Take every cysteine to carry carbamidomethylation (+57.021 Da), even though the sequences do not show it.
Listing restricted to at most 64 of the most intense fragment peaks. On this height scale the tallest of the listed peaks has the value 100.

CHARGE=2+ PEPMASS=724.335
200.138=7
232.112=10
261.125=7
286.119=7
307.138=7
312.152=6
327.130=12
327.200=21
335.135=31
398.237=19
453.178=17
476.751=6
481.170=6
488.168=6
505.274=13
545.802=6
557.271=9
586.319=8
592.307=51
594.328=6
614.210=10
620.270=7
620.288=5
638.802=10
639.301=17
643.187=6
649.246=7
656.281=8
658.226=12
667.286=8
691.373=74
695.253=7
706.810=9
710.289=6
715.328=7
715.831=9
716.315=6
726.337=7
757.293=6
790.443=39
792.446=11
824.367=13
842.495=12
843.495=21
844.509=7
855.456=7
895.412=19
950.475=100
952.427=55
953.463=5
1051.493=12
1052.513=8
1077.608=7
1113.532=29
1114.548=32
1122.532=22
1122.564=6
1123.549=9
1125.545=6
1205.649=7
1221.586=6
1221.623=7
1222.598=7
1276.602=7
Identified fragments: y4 at 505.274, y5 at 592.307, y6 at 691.373, y7 at 790.443, y8 at 950.475, y9 at 1113.532, y9 2+ at 557.271, y10 at 1276.602, y10 2+ at 638.802, b3 at 335.135, b5 at 658.226, b6 at 757.293, b4-NH3 at 481.170, a3 at 307.138, precursor-H2O 2+ at 715.328, internal YY at 327.130, precursor-H2O 2+ isotope at 715.831
First choice: GNYYCVVSAWTK - 99%
Modified residues: only the fixed ones; Formula: C66H94N16O19S; Calculated mass: 1446.6602 Da; Intensity explained: 45%; Taxon: Homo sapiens; Neutral mass: 1446.655 Da; Order not shown by the fragments: G1-N2, A9-K12
Apparently also in the isolation window: NIVAVGAGFCDGLR, 2+, precursor 724.87. Ions: b3 at 327.200, b4 at 398.237, y7 at 824.367, y9 at 952.427, y10 at 1051.493, y11 at 1122.532

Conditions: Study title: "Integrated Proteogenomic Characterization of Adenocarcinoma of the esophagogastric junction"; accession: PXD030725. The sample was sourced from Homo sapiens. Recorded for this sample: material: esophagogastric junction tissue. Digestion protease: trypsin. The mass spectrometer used for acquisition was autoflex.